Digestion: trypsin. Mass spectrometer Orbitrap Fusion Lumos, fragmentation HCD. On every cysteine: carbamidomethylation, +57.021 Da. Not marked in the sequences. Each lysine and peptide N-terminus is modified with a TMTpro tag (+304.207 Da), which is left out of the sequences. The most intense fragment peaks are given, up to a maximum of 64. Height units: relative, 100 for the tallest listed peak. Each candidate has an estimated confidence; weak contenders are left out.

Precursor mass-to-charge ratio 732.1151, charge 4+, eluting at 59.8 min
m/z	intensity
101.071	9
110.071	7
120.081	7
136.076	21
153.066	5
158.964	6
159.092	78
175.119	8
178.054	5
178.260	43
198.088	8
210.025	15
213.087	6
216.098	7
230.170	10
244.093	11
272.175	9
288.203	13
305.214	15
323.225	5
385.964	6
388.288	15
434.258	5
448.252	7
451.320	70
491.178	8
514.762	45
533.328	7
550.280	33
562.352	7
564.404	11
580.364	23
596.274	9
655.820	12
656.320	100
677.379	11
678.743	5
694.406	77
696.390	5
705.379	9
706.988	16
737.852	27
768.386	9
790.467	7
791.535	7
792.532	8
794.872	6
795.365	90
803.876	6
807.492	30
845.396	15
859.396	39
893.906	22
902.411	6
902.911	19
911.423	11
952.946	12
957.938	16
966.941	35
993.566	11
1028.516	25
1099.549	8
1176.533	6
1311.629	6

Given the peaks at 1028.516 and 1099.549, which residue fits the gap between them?
Observed difference: 71.033. Matching residue: alanine (A). Residue mass: 71.037.

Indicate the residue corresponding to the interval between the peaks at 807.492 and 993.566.
Subtraction gives 186.074, which matches the residue mass of tryptophan (W) (186.079).

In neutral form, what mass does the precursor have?
Multiplying (m/z − 1.00728) by 4 gives a neutral mass of 2924.431 Da.

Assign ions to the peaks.
451.320: y1 +K; 580.364: y2 +E; 694.406: y3 +N; 807.492: y4 +L; 993.566: y5 +W; 1028.516: b6; 514.762: b6²⁺; 1099.549: b7 +A; 550.280: b7²⁺; 1311.629: b9 +PD; 656.320: b9²⁺; 737.852: b10²⁺ +Y; 795.365: b11²⁺ +D; 859.396: b12²⁺ +Q; 902.911: b13²⁺ +S; 966.941: b14²⁺ +Q; 562.352: y2-H2O; 677.379: y3-NH3; 790.467: y4-NH3; 893.906: b13-H2O²⁺; 957.938: b14-H2O²⁺; 198.088: int. QS-H2O; 213.087: int. PD; 216.098: int. QS; 244.093: int. DQ; 491.178: int. PDYD; 101.071: imm Q; 136.076: imm Y; 159.092: imm W; 305.214: whole tag

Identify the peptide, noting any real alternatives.
- RYTMGDAPDYDQSQWLNEK	0.99

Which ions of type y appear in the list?
y1, y2, y3, y4 and y5.